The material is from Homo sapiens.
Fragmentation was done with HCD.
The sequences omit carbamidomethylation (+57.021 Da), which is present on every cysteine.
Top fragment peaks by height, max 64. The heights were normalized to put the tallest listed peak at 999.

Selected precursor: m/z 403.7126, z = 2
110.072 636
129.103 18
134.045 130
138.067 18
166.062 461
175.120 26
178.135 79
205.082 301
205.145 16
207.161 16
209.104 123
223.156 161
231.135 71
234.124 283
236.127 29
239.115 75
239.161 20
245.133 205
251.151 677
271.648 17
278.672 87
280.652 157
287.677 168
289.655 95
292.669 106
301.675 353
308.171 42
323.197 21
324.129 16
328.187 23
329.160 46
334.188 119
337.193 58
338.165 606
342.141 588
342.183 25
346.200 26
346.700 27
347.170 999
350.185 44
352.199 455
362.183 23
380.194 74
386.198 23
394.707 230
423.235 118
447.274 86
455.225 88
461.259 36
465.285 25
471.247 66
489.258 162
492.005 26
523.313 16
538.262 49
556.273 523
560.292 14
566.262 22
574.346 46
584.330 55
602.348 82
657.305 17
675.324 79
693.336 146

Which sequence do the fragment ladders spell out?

Taking the precursor at m/z 403.7126 with its charge of 2+, we get a neutral mass of 805.411 Da.

The y series is read from the C-terminus and starts from water plus a proton (19.018):
y1 134.045: +115.027 = perhaps D
y2 205.082: +71.037 = A
y3 342.141: +137.059 = H
y4 455.225: +113.084 = L/I
y5 556.273: +101.048 = T
y6 693.336: +137.063 = H
Delta (MH+ - last y): 113.08 = L/I

b series, N-terminal residue first, counted from a proton (1.007):
b2 251.151: +250.144 = a gap that could be H + L/I
b3 352.199: +101.048 = T
b4 465.285: +113.086 = L/I
b5 602.348: +137.063 = H
Last b -> MH+ - H2O (whole peptide): 186.06 = a gap that could be W, or A + D, or E + G

From these steps alone: LHTLHA[115.027]. L stands for leucine or isoleucine, which have the same mass.

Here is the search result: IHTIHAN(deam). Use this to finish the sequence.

N(deam) accounts for the 115.027 gap (calc. 115.027).
The peptide's calculated mass is 805.408 Da.

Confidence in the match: secure, 99%
Annotation: y1 = 134.045 | y2 = 205.082 | y3 = 342.141 | y4 = 455.225 | y5 = 556.273 | y6 = 693.336 | y6^2+ = 347.170 | b2 = 251.151 | b3 = 352.199 | b4 = 465.285 | b5 = 602.348 | b5^2+ = 301.675 | b6^2+ = 337.193 | y3-18 = 324.129 | y5-18 = 538.262 | y6-18 = 675.324 | y6-18^2+ = 338.165 | b3-18 = 334.188 | b4-18 = 447.274 | b5-18 = 584.330 | b5-18^2+ = 292.669 | b6-18^2+ = 328.187 | a2 = 223.156 | a5 = 574.346 | precursor-18^2+ = 394.707 | int. HA = 209.104 | int. HT = 239.115 | int. TIHA = 423.235 | int. HTIH = 489.258 | Imm-H = 110.072